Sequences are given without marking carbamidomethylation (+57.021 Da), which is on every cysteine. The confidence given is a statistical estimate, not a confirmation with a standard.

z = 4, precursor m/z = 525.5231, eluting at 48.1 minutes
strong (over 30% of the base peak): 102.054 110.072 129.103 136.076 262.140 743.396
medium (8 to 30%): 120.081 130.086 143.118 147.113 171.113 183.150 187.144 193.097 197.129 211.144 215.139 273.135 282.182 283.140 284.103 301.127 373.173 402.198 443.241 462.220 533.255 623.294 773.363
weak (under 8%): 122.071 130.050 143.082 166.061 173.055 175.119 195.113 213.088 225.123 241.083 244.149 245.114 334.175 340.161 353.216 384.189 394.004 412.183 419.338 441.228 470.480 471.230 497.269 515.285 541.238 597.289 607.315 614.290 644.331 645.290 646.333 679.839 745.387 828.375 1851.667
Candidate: DGKTIEELGIYHPIAAEDK
P(correct): 0.99
Modified residues: none; Elemental formula: C93H147N23O32; Monoisotopic mass: 2098.0582 Da; Matched intensity: 80%; Protein match: Small ribosomal subunit protein bS16 (rpsP, A0A0B7GYM5); Measured neutral mass: 2098.063 Da
Peaks accounted for:
y1: 147.113
y2: 262.140
y4: 462.220
y5: 533.255
y6: 646.333
y7: 743.396
y11^2+: 607.315
b2: 173.055
b4: 402.198
b5: 515.285
b6: 644.331
b7: 773.363
y1-18: 129.103
y1-17: 130.086
y2-17: 245.114
y3-18: 373.173
b3-18: 283.140
b4-18: 384.189
b5-18: 497.269
int(AA): 143.082
int(LG-28): 143.118
int(LG): 171.113
int(PI-28): 183.150
int(TI-28): 187.144
int(TI-18): 197.129
int(PI): 211.144
int(TI): 215.139
int(YH-28): 273.135
int(PIA): 282.182
int(YH): 301.127
int(GIY): 334.175
int(PIAA): 353.216
int(PIAAED): 597.289
Imm-E: 102.054
Imm-H: 110.072
Imm-Y: 136.076

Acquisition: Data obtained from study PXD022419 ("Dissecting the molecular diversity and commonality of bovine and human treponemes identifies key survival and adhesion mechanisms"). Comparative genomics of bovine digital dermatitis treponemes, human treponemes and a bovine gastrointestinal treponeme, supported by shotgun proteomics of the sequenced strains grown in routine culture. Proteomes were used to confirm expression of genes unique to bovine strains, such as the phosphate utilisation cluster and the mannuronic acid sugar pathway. Recorded for this sample: material: cell pellet. Enzyme: trypsin. MS instrument: Q Exactive.